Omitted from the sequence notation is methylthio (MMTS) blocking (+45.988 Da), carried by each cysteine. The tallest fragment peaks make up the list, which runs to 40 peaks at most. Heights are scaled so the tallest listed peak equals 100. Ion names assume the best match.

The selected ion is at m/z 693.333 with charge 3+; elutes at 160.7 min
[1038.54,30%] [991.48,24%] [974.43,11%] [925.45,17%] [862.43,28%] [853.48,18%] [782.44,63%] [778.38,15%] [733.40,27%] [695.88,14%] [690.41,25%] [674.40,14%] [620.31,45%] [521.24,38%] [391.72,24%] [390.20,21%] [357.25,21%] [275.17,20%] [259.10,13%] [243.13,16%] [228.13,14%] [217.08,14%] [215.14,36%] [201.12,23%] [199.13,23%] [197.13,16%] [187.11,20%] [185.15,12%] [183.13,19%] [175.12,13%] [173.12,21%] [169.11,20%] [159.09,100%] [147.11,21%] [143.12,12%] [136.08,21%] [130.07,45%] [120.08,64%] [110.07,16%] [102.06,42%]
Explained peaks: y1 (147.11) | y3 (275.17) | y4 (390.20) | y5 (521.24) | y6 (620.31) | y7 (733.40) | y8 (862.43) | y9 (991.48) | b2 (243.13) | b9 (974.43) | a1 (102.06) | a2 (215.14)
Possible identities:
* ELSEESLEGLEEIVMDGAK (prob. 0.99)
Theoretical neutral mass: 2076.9773 Da
Intensity explained: 32%
Bonds covered: 10 of 18
Stretches of unproven order: E1-L2, S3-G9, G17-A18

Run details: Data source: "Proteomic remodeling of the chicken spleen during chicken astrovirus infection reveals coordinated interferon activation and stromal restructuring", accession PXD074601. The sample derives from Gallus gallus. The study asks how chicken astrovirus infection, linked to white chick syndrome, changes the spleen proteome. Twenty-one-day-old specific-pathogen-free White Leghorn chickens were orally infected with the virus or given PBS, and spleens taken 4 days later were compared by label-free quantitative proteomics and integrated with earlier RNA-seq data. Conditions of this sample: strain: specific-pathogen-free White Leghorn; material: spleen; time: 4 days post-infection. The enzyme used for digestion was trypsin. Data acquired on Q Exactive.